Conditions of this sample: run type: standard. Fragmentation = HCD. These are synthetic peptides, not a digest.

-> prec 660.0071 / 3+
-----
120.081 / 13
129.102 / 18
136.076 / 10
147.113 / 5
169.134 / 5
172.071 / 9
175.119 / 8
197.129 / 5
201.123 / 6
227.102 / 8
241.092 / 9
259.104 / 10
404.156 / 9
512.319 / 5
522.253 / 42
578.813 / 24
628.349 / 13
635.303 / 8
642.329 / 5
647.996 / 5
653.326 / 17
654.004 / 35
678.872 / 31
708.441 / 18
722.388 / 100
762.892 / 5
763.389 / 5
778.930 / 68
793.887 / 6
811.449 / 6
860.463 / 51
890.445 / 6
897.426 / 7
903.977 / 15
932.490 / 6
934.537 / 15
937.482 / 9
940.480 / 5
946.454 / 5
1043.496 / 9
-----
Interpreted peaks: [(175.119, "y1 +R"), (578.813, "y10^2"), (628.349, "y11^2 +V"), (678.872, "y12^2 +T"), (722.388, "y13^2 +S"), (778.930, "y14^2 +L"), (860.463, "y15^2 +Y"), (903.977, "y16^2 +S"), (932.490, "y17^2 +G"), (172.071, "b2 +NG"), (259.104, "b3 +S"), (241.092, "b3-18"), (404.156, "b4-18"), (654.004, "parent-18^3"), (169.134, "VP-28 internal"), (197.129, "VP internal"), (201.123, "LS internal"), (136.076, "immonium Y")]
Best match: NGSYLSTVPTARLWAADR (confident)
PTMs: none; Calculated mass: 1977.0068 Da; Share of listed intensity explained: 65%; Measured neutral mass: 1976.999 Da